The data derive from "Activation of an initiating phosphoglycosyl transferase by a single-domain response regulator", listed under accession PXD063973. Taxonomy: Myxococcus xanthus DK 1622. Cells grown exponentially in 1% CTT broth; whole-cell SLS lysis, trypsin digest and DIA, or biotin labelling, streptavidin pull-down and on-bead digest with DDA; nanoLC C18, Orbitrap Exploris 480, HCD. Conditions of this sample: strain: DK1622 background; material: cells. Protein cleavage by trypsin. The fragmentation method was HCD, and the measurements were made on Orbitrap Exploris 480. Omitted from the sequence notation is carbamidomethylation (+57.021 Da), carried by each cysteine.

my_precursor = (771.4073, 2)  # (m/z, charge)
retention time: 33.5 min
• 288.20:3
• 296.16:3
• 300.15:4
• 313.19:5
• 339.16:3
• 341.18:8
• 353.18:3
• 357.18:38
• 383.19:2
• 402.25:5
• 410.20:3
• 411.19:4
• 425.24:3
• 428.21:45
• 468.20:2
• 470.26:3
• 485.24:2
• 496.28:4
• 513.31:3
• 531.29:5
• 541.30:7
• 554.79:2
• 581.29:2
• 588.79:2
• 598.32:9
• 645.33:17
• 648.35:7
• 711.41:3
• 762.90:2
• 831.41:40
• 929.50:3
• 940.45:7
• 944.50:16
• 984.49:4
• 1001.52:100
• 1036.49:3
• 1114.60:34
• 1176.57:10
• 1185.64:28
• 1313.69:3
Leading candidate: DLQALGLWNENIR (99%)
Formula: C68H108N20O21 | Theoretical neutral mass: 1540.7998 Da | Observed mass: 1540.800 Da | Stretches of unproven order: D1-L2, I12-R13
Matched peaks: 288.20 -> y2, 313.19 -> internal LQA, 339.16 -> b3-H2O, 357.18 -> b3, 402.25 -> y3, 410.20 -> b4-H2O, 411.19 -> b4-NH3, 428.21 -> b4, 513.31 -> a5, 531.29 -> y4, 541.30 -> b5, 581.29 -> b6-NH3, 598.32 -> b6, 645.33 -> y5, 648.35 -> y11-H2O++, 711.41 -> b7, 762.90 -> precursor-NH3++, 831.41 -> y6, 944.50 -> y7, 984.49 -> y8-NH3, 1001.52 -> y8, 1114.60 -> y9, 1185.64 -> y10, 1313.69 -> y11